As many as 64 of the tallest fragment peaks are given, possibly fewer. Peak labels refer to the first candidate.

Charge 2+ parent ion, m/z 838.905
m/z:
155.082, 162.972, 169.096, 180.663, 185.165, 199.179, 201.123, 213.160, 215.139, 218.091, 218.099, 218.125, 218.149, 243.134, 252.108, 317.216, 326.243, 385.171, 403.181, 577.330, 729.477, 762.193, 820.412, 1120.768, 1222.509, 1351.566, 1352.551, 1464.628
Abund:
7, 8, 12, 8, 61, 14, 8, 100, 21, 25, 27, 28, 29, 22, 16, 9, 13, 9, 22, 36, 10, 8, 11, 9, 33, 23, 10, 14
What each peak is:
218.149  y2
317.216  y3
577.330  y5
820.412  y7
1222.509  y11
1351.566  y12
1464.628  y13
213.160  b2
326.243  b3
201.123  y2-NH3
185.165  a2
215.139  int(IE-CO)
243.134  int(IE)
First choice: VLIEGDDDENPYVAK
Chance of being right: 99%
Modifications: none
Molecular formula: C73H113N17O28
Calculated monoisotopic mass: 1675.7941 Da
Matched intensity: 64%
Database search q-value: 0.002
Protein match: Origin recognition complex subunit 1 (ORC1, Q13415)
Species: Homo sapiens
Neutral mass: 1675.795 Da
Stretches of unproven order: V1-L2, G5-D8, E9-N10, P11-Y12, A14-K15

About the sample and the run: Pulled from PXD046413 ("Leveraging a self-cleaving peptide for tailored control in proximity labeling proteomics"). Sample species: Homo sapiens. Sample conditions: material: cells; extract: streptavidin pull-down of biotinylated proteins. The proteins underwent trypsin digestion. Run on Q Exactive HF. Note that fragments of known charge are reported as if singly charged.